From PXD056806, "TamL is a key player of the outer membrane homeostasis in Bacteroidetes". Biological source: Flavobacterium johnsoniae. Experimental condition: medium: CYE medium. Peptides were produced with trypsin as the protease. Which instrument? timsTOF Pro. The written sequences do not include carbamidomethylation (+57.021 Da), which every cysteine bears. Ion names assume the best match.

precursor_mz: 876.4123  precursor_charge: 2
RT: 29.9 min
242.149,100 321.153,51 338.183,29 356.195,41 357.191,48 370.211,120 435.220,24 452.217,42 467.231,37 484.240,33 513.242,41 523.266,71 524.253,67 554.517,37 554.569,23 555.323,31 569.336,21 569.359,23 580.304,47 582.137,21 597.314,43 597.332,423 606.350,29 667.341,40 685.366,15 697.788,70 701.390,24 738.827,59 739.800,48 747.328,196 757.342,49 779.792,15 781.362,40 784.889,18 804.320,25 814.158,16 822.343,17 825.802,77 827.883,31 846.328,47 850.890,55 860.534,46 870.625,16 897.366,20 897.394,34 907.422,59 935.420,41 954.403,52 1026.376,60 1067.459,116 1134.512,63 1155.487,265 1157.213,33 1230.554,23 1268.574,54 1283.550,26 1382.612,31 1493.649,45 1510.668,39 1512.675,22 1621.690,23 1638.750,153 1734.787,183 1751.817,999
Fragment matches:
m/z 338.183: y2 +YR
m/z 452.217: y3 +N
m/z 523.266: y4 +A
m/z 897.394: y7 +NME
m/z 954.403: y8 +G
m/z 1155.487: y10 +SN
m/z 1268.574: y11 +L
m/z 1382.612: y12 +N
m/z 1510.668: y13 +Q
m/z 1638.750: y14 +Q
m/z 242.149: b2 +IQ
m/z 370.211: b3 +Q
m/z 597.332: b5 +NL
m/z 321.153: y2-NH3
m/z 1493.649: y13-NH3
m/z 747.328: y13-NH3++
m/z 1621.690: y14-NH3
m/z 467.231: b4-NH3
m/z 580.304: b5-NH3
m/z 667.341: b6-NH3
m/z 1283.550: b12-NH3
m/z 1751.817: precursor
m/z 356.195: int. QNL
First choice: IQQNLSNGNMEANYR [very strong]
Mods: none | Formula: C71H114N24O26S | Explained intensity: 63% | Backbone bonds with an ion: 10 of 14 | Taxon: Flavobacterium johnsoniae | Measured neutral mass: 1750.810 Da | Peptide ends: one end was not made by the enzyme